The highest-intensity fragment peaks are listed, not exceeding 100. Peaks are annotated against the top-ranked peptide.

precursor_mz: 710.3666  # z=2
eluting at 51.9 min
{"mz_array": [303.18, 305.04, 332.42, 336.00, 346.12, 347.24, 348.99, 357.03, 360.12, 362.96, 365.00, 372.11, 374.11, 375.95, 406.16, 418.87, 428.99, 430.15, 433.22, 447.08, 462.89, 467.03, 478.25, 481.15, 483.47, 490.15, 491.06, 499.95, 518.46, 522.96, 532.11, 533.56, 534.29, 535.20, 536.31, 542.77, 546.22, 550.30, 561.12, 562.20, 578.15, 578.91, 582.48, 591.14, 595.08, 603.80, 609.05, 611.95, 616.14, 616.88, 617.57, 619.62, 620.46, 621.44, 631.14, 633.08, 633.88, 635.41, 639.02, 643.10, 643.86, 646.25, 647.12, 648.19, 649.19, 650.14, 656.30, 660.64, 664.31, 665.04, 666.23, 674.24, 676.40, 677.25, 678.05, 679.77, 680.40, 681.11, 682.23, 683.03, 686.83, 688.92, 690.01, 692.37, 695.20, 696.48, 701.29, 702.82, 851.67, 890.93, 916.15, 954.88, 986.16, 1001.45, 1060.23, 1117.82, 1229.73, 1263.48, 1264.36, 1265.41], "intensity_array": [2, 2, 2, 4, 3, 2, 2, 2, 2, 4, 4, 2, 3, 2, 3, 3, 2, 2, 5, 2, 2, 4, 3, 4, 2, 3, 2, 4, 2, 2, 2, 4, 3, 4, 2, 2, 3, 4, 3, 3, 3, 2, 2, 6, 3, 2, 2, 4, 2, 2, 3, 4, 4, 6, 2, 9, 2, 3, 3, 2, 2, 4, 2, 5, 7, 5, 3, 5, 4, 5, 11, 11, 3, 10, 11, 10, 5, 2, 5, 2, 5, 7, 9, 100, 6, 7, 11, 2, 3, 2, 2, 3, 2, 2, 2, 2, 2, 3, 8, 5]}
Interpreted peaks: nothing assigned
Match: no confident match
Measured neutral mass: 1418.719 Da

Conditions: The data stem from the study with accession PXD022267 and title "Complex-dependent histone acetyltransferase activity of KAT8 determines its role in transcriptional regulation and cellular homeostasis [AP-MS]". The biological source of the sample is Homo sapiens. Experimental condition: strain: THP-1; material: cells, anti-FLAG immunoprecipitate; treatment: anti-FLAG pull-down; mixed bait: parental, FLAG-KANSL2, FLAG-KANSL3, FLAG-KAT8. Cleavage enzyme: trypsin. Fragmentation by CID; spectra measured on Orbitrap Fusion Lumos. The fragment scans are low resolution (about ±0.5 m/z).